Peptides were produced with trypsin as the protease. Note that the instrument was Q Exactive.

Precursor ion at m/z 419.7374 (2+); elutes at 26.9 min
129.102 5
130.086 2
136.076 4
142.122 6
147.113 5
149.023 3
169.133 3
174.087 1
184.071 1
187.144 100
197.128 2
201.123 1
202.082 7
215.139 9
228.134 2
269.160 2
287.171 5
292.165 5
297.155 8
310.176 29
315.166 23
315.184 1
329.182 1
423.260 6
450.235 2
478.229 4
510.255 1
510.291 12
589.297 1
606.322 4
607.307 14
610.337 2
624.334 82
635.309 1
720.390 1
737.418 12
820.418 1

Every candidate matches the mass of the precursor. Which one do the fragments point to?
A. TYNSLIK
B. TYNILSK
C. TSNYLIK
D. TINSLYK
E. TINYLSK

It is D, TINSLYK. Matching b and y ions: 2 for A, 2 for B, 2 for C, 8 for D and 6 for E.

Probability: 99%
Peaks accounted for: 129.102: y1-H2O; 130.086: y1-NH3; 136.076: immonium Y; 147.113: y1; 174.087: internal-NS-CO; 184.071: internal-NS-H2O; 187.144: a2; 197.128: b2-H2O; 201.123: internal-SL; 202.082: internal-NS; 215.139: b2; 228.134: internal-IN; 292.165: y2-H2O; 297.155: internal-INS-H2O; 310.176: y2; 315.166: internal-INS; 329.182: b3; 423.260: y3; 478.229: internal-NSLY; 510.291: y4; 606.322: y5-H2O; 607.307: y5-NH3; 624.334: y5; 720.390: y6-NH3; 737.418: y6